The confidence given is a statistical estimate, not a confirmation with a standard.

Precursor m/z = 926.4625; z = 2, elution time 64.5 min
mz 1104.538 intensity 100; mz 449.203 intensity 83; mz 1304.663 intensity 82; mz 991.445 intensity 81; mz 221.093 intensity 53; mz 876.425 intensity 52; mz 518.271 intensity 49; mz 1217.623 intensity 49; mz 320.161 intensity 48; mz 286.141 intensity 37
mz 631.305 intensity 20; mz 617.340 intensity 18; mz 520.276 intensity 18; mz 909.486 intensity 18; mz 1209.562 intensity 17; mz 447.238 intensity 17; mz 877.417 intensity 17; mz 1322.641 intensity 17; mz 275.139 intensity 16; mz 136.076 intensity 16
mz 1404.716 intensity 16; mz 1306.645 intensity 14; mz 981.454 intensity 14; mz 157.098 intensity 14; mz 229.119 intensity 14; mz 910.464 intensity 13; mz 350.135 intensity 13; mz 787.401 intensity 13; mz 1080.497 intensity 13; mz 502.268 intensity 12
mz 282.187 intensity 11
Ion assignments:
y3 447.238
y4 518.271
y5 617.340
y8 876.425
y9 991.445
y10 1104.538
y11 1217.623
y12 1304.663
b2 221.093
b3 320.161
b4 449.203
int(GV) 157.098
int(VE) 229.119
int(GVE) 286.141
imm. Y 136.076
Peptide call: YGVEVSIIDGSDVANWK (0.99)
PTMs: none; Molecular formula: C83H126N20O28; Calculated monoisotopic mass: 1850.9050 Da; Precursor error: +2.9 ppm; Bond coverage: 11 of 16; Protein: O-succinylhomoserine sulfhydrylase (metZ, Q57F53); Location: 128-144; Species: Brucella abortus; Precursor neutral mass: 1850.910 Da

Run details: Sample species: Brucella abortus. Experimental condition: strain: 104-M; material: cells. Protease for the digest: trypsin. Which instrument? Q Exactive.